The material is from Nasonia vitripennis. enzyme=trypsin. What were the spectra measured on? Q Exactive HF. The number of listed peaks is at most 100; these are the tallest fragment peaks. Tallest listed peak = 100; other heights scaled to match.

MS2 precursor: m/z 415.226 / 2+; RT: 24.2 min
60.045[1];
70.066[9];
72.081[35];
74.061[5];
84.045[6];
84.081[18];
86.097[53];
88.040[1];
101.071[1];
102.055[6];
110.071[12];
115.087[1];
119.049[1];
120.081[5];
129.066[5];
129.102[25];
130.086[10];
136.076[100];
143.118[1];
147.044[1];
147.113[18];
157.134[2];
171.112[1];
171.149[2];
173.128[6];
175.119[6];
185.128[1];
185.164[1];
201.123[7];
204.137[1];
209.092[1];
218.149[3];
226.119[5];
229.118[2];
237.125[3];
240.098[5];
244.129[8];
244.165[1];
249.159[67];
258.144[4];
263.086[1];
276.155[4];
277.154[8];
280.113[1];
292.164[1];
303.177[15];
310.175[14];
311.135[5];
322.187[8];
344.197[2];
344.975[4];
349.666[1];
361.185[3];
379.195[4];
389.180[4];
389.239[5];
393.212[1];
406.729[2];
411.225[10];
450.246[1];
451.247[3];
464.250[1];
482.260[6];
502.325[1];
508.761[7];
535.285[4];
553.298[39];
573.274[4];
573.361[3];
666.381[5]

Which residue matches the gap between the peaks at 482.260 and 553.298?
The separation is 71.038, consistent with alanine (A) at residue mass 71.037.

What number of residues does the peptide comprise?
Residues: 7.

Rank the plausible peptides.
YIAATYK
Probability correct: 0.99

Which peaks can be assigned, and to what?
147.113 y1 +K | 310.175 y2 +Y | 411.225 y3 +T | 482.260 y4 +A | 553.298 y5 +A | 666.381 y6 +I | 277.154 b2 +YI | 129.102 y1-H2O | 130.086 y1-NH3 | 292.164 y2-H2O | 393.212 y3-H2O | 464.250 y4-H2O | 535.285 y5-H2O | 249.159 a2 | 157.134 int. IA-CO | 185.128 int. IA | 226.119 int. AAT-H2O | 244.129 int. AAT | 74.061 T immonium | 84.081 K-NH3 immonium | 86.097 L/I immonium | 136.076 Y immonium

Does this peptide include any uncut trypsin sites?
No, none.

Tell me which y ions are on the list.
y1, y2, y3, y4, y5 and y6.

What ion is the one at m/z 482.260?
The ion observed at m/z 482.260 is y4. It represents the last 4 residues (ATYK), charge 1+.

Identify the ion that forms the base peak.
Peak m/z 136.076 -> Y immonium: the immonium ion of tyrosine.